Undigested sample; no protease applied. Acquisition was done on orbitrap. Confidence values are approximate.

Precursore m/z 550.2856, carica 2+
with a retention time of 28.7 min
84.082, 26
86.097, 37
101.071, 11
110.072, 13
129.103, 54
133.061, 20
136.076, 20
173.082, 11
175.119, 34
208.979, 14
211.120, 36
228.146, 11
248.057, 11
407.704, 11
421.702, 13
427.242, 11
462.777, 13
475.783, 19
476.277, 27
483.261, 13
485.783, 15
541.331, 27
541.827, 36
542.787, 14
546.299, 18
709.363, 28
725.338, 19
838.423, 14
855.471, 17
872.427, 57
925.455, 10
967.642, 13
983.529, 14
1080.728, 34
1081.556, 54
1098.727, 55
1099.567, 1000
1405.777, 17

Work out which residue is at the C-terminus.
Residue: arginine (R).

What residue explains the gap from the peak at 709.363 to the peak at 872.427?
Difference 163.064, in line with tyrosine (Y) (residue mass 163.063).

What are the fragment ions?
1099.567,parent
872.427,y(7)
86.097,immonium L/I
211.120,b(2)-NH3
175.119,y(1)
709.363,y(6)
136.076,immonium Y
725.338,b(6)
546.299,y(5)
838.423,b(7)
228.146,b(2)
925.455,b(8)

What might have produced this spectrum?
ARYYGNISR [very high]

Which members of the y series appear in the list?
y1, y5, y6 and y7.

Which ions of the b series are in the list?
b2, b6, b7 and b8.